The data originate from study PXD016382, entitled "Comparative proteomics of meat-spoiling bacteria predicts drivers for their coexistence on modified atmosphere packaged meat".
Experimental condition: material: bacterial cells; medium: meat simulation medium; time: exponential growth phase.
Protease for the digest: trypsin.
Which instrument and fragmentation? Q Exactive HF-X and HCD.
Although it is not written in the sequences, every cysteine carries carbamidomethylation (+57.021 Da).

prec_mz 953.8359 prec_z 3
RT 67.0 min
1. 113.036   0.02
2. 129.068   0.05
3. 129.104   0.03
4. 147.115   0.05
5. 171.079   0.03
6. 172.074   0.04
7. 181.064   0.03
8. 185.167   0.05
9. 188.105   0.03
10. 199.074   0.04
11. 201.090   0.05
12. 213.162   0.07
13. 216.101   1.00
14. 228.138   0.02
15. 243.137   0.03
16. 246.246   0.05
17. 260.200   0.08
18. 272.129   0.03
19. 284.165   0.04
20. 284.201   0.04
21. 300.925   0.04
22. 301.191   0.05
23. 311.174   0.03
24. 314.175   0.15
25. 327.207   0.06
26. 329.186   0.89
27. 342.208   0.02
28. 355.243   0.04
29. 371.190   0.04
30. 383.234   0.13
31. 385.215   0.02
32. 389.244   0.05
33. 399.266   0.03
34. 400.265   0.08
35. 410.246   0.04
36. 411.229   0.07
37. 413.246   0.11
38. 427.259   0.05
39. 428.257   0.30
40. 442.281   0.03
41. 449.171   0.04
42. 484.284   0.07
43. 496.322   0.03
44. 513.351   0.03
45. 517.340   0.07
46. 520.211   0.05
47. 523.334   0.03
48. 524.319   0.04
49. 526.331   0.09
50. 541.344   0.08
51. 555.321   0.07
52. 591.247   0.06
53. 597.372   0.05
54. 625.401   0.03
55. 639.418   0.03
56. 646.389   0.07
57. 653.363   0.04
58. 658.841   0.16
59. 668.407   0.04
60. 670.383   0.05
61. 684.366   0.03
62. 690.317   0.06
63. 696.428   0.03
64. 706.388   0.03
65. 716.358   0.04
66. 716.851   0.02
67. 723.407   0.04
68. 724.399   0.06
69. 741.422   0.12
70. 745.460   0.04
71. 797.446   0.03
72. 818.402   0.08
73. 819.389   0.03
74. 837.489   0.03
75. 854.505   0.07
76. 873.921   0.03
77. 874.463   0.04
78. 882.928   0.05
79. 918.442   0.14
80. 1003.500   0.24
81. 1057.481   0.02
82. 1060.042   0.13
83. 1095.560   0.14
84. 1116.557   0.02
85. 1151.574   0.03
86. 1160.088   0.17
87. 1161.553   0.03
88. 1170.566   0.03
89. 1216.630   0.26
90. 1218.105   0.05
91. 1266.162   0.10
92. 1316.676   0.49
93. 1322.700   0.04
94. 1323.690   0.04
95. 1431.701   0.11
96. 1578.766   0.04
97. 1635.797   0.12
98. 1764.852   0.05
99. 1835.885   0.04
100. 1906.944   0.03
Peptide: TNLVLEAIVAAEGFDPSEEEVEKEIK (very high, 99%)
PTMs: none
Chemical formula: C126H203N29O46
Monoisotopic mass: 2858.4437 Da
Error: +14.7 ppm
Backbone bonds with an ion: 20 of 25
Protein: Trigger factor (tig, A0AAW9JRS1)
Location: 359-384
Organism: Carnobacterium maltaromaticum
Fragment matches: [(147.12, "y1"), (260.20, "y2"), (389.24, "y3"), (517.34, "y4"), (646.39, "y5"), (745.46, "y6"), (1316.68, "y11"), (658.84, "y11^2"), (1431.70, "y12"), (716.36, "y12^2"), (1578.77, "y13"), (1635.80, "y14"), (818.40, "y14^2"), (1764.85, "y15"), (882.93, "y15^2"), (1835.89, "y16"), (918.44, "y16^2"), (1906.94, "y17"), (1003.50, "y18^2"), (1060.04, "y19^2"), (1095.56, "y20^2"), (1160.09, "y21^2"), (1216.63, "y22^2"), (1266.16, "y23^2"), (1322.70, "y24^2"), (216.10, "b2"), (329.19, "b3"), (428.26, "b4"), (541.34, "b5"), (670.38, "b6"), (741.42, "b7"), (854.51, "b8"), (129.10, "y1-H2O"), (873.92, "y15-H2O^2"), (1151.57, "y21-NH3^2"), (199.07, "b2-NH3"), (311.17, "b3-H2O"), (410.25, "b4-H2O"), (411.23, "b4-NH3"), (523.33, "b5-H2O"), (524.32, "b5-NH3"), (653.36, "b6-NH3"), (723.41, "b7-H2O"), (724.40, "b7-NH3"), (837.49, "b8-NH3"), (188.11, "a2"), (301.19, "a3"), (185.17, "LV-CO internal"), (201.09, "EA internal"), (213.16, "LV internal"), (228.14, "NL internal"), (243.14, "LE internal"), (272.13, "AAE internal"), (284.20, "AIV internal"), (314.18, "LEA internal"), (327.21, "NLV internal"), (342.21, "VLE internal"), (413.25, "VLEA internal"), (427.26, "LEAI internal"), (449.17, "EGFD internal")]